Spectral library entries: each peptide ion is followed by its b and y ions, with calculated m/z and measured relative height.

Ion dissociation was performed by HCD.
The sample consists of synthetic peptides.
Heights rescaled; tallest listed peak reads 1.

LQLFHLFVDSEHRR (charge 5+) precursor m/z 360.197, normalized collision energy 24
156.765 0.03 "y3+++"
166.114 0.01 "y2++"
175.119 0.15 "y1"
228.789 0.05 "y5+++"
234.643 0.33 "y3++"
242.150 0.13 "b2"
267.132 0.02 "y6+++"
299.164 0.11 "y4++"
320.184 0.06 "b5++"
342.680 0.93 "y5++"
355.234 0.03 "b3"
376.726 0.10 "b6++"
400.194 1.00 "y6++"
432.558 0.18 "y10+++"
449.728 0.22 "y7++"
450.261 0.02 "b7++"
468.279 0.01 "y3"
481.581 0.10 "y11+++"
502.302 0.01 "b4"
523.262 0.27 "y8++"
579.804 0.31 "y9++"
639.361 0.17 "b5"
648.334 0.03 "y10++"
752.445 0.09 "b6"
899.514 0.04 "b7"

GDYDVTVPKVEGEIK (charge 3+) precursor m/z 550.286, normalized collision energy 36
147.113 0.18 "y1"
173.056 0.15 "b2"
260.197 0.23 "y2"
336.119 0.03 "b3"
401.737 0.05 "y7++"
446.261 0.16 "y4"
450.263 0.60 "y8++"
451.146 0.06 "b4"
499.798 0.06 "y9++"
550.322 0.06 "y10++"
575.304 0.16 "y5"
599.856 0.05 "y11++"
657.369 0.10 "y12++"
674.372 0.28 "y6"
738.901 0.01 "y13++"
802.467 0.12 "y7"
899.520 1.00 "y8"
998.588 0.07 "y9"
1099.636 0.09 "y10"

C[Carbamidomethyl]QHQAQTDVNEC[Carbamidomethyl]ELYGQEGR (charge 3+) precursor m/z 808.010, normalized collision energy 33
175.119 0.07 "y1"
232.140 0.20 "y2"
289.096 0.04 "b2"
361.183 0.16 "y3"
377.158 0.10 "b6++"
426.155 0.08 "b3"
427.682 0.02 "b7++"
485.196 0.37 "b8++"
489.242 0.10 "y4"
534.730 0.04 "b9++"
546.263 0.95 "y5"
554.214 0.17 "b4"
556.245 0.02 "y9++"
591.751 0.07 "b10++"
625.251 0.19 "b5"
656.273 0.19 "b11++"
709.326 1.00 "y6"
736.288 0.06 "b12++"
753.310 0.21 "b6"
822.410 0.52 "y7"
854.357 0.07 "b7"
951.453 0.36 "y8"
969.384 0.33 "b8"
1068.453 0.27 "b9"
1111.484 0.35 "y9"
1182.496 0.07 "b10"
1240.526 0.14 "y10"
1311.538 0.05 "b11"
1354.569 0.15 "y11"
1453.638 0.02 "y12"

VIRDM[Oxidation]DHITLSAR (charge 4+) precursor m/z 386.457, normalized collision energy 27
167.098 0.03 "y3++"
175.119 0.25 "y1"
213.160 0.03 "b2"
223.640 0.01 "y4++"
246.156 0.19 "y2"
295.141 0.02 "b7+++"
316.165 0.05 "b5++"
330.706 0.02 "y6++"
333.188 0.78 "y3"
366.518 0.03 "b9+++"
369.261 0.01 "b3"
399.235 0.07 "y7++"
442.208 0.41 "b7++"
444.223 0.29 "y11+++"
446.272 0.41 "y4"
481.917 0.96 "y12+++"
484.288 0.02 "b4"
498.750 0.15 "b8++"
547.320 1.00 "y5"
549.274 0.25 "b9++"
587.780 0.02 "y10++"
605.816 0.01 "b10++"
631.323 0.01 "b5"
660.404 0.18 "y6"
746.350 0.06 "b6"
883.409 0.08 "b7"

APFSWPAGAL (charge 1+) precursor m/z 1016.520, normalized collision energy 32
132.102 0.03 "y1"
169.097 0.31 "b2"
260.160 0.04 "y3"
316.166 0.13 "b3"
331.198 0.04 "y4"
403.198 0.32 "b4"
428.250 1.00 "y5"
589.277 0.08 "b5"
614.330 0.21 "y6"
686.330 0.03 "b6"
814.388 0.03 "b8"
945.483 0.03 "y9"

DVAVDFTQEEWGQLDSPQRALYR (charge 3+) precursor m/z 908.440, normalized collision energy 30
175.119 0.12 "y1"
215.103 0.79 "b2"
286.140 0.93 "b3"
385.208 0.09 "b4"
452.262 0.02 "y7++"
495.778 0.22 "y8++"
500.235 0.02 "b5"
522.303 0.03 "y4"
553.291 0.02 "y9++"
609.833 0.05 "y10++"
702.373 0.16 "y12++"
795.413 0.27 "y13++"
859.934 0.27 "y14++"
924.455 0.31 "y15++"
988.485 0.28 "y16++"
990.548 0.29 "y8"
1039.009 0.52 "y17++"
1112.543 0.54 "y18++"
1170.056 1.00 "y19++"
1219.590 0.28 "y20++"
1255.109 0.25 "y21++"